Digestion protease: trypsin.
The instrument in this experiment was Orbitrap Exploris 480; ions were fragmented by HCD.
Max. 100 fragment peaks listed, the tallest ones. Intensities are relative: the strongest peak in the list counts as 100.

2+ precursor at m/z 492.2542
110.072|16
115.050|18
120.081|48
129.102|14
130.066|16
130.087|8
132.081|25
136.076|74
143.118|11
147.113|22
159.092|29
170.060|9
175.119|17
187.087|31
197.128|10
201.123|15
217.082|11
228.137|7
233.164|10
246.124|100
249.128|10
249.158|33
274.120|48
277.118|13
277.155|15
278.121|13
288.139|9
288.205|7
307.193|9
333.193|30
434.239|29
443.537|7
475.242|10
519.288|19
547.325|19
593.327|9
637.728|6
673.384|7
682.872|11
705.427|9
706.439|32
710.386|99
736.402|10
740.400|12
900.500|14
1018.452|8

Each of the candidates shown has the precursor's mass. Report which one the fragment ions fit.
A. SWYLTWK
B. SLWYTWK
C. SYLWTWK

A

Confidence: confident, 99%
Explained peaks:
y(1) 147.11
y(2) 333.19
y(3) 434.24
y(4) 547.33
y(5) 710.39
b(2) 274.12
y(1)-H2O 129.10
y(1)-NH3 130.09
a(2) 246.12
int YL-CO 249.16
int YL 277.16
immonium Y 136.08
immonium W 159.09